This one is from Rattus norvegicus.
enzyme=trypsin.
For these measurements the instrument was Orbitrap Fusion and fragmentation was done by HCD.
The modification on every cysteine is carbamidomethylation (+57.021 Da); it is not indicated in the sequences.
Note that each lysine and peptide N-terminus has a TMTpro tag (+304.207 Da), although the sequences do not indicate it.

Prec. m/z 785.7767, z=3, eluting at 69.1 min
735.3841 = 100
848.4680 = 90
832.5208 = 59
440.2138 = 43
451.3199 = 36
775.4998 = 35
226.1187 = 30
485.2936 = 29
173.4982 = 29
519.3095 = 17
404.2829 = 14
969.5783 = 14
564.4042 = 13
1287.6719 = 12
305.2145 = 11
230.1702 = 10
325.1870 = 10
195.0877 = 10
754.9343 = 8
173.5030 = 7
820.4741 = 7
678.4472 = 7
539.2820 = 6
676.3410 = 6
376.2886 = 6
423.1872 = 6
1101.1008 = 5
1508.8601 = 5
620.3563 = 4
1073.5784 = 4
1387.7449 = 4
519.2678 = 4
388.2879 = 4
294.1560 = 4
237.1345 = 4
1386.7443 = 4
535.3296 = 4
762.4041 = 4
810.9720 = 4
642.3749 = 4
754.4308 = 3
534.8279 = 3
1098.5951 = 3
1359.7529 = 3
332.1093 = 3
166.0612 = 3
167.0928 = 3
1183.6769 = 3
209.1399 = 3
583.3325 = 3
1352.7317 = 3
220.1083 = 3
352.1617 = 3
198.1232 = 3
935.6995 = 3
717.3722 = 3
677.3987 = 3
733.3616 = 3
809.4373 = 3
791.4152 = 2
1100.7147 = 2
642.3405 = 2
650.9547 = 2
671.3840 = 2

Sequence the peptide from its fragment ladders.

Precursor record: m/z 785.7767 | charge 3+ | neutral mass 2354.308 Da.

Start at 19.018 (water plus a proton) and follow the y series from the C-terminus:
y1 451.3199: +432.3021 = K(+304.21)
y2 564.4042: +113.0843 = L/I
y3 678.4472: +114.0430 = N
y4 775.4998: +97.0526 = P
y5 832.5208: +57.0210 = G
y6 969.5783: +137.0575 = H
y8 1183.6769: +214.0986 = possibly D + V
From the final y ion to the full peptide (MH+): 1171.64 = an unresolved gap

b fragments, read from the N-terminus, starting with one proton (1.007):
b1 404.2829: +403.2756 = V with the terminal +304.21
b2 519.3095: +115.0266 = D
b3 620.3563: +101.0468 = T
b4 735.3841: +115.0278 = D
b5 848.4680: +113.0839 = L/I
b7 1073.5784: +225.1104 = possibly P + Q
b9 1287.6719: +214.0935 = possibly D + V
b10 1386.7443: +99.0724 = V

b 1073.5784 plus y 1183.6769 differs from the neutral mass plus two protons by 99.07 = V
b 1287.6719 plus y 1183.6769 differs from the neutral mass plus two protons by 115.03 = D

From these steps alone: VDTDL[gap 225.1104]VDVHGPNLK. Leu and Ile weigh the same, so both are written L.

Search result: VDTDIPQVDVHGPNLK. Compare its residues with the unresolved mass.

The gap of 225.1104 is PQ, calculated 225.111.
Its calculated mass is 2354.309 Da, and the precursor gives 2354.308.

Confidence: confident
Annotation:
m/z 451.32: y1 +K
m/z 564.40: y2 +L
m/z 678.45: y3 +N
m/z 775.50: y4 +P
m/z 832.52: y5 +G
m/z 969.58: y6 +H
m/z 485.29: y6²⁺
m/z 534.83: y7²⁺ +V
m/z 1183.68: y8 +D
m/z 754.43: y11²⁺ +PQV
m/z 810.97: y12²⁺ +I
m/z 404.28: b1 +V
m/z 519.31: b2 +D
m/z 620.36: b3 +T
m/z 735.38: b4 +D
m/z 848.47: b5 +I
m/z 1073.58: b7 +PQ
m/z 1287.67: b9 +VD
m/z 1386.74: b10 +V
m/z 762.40: b11²⁺ +H
m/z 583.33: y8-H2O²⁺
m/z 717.37: b4-H2O
m/z 376.29: a1
m/z 820.47: a5
m/z 167.09: internal-HG-CO
m/z 195.09: internal-HG
m/z 198.12: internal-PQ-CO
m/z 209.14: internal-VH-CO
m/z 226.12: internal-PQ
m/z 237.13: internal-VH
m/z 294.16: internal-VHG
m/z 325.19: internal-PQV
m/z 332.11: internal-DTD
m/z 352.16: internal-DVH
m/z 440.21: internal-PQVD
m/z 539.28: internal-PQVDV
m/z 676.34: internal-PQVDVH
m/z 305.21: cleaved tag
m/z 535.33: y7²⁺ M+1
m/z 1387.74: b10 M+1